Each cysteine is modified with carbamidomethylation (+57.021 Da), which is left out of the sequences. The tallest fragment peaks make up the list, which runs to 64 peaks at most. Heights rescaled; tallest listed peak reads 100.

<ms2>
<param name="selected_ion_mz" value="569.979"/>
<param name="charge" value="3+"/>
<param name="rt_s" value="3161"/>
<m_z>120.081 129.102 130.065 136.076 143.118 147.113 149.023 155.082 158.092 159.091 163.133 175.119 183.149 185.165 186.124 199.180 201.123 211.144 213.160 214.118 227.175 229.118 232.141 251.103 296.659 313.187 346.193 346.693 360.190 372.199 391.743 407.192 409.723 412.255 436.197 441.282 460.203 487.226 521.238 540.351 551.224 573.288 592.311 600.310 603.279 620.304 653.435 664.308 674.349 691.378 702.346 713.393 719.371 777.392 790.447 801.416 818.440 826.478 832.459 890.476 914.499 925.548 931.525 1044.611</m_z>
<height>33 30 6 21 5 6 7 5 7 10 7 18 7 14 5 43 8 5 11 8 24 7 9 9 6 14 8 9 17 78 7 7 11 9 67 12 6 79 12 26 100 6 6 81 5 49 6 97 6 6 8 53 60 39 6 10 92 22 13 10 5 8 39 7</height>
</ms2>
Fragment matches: y1 (175.12); y2 (232.14); y4 (436.20); y5 (551.22); y6 (664.31); y7 (777.39); y8 (890.48); b3 (407.19); b4 (521.24); b5 (620.30); b6 (719.37); b6^2 (360.19); b7 (818.44); b7^2 (409.72); b8 (931.53); b9 (1044.61); y1-NH3 (158.09); y4-CH4SO (372.20); y5-CH4SO (487.23); y6-CH4SO (600.31); y7-CH4SO (713.39); y8-CH4SO (826.48); y9-CH4SO (925.55); b5-NH3 (603.28); b6-NH3 (702.35); b7-NH3 (801.42); b8-NH3 (914.50); a2 (251.10); a5 (592.31); a6 (691.38); a7 (790.45); internal-VI-CO (185.17); internal-NV-CO (186.12); internal-IL-CO (199.18); internal-LD-CO (201.12); internal-VI (213.16); internal-NV (214.12); internal-IL (227.18); internal-LD (229.12); internal-NVV (313.19); internal-NVVV (412.26); internal-KNVV (441.28); immonium Y (136.08)
Assignment: DYKNVVVILLDGM[+15.9949]GR 99%
Elemental formula: C75H126N20O23S
Monoisotopic mass: 1706.9025 Da
Matched intensity: 85%
Backbone bonds with an ion: 11 of 14
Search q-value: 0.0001
Protein match: Type I phosphodiesterase/nucleotide pyrophosphatase (Cthe_1517, A3DFL6)
Residues: 44-58
Species: Acetivibrio thermocellus
Precursor neutral mass: 1706.915 Da

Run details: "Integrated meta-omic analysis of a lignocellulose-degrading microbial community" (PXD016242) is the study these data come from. The proteins underwent trypsin digestion. Recorded with HCD fragmentation (instrument: Q Exactive).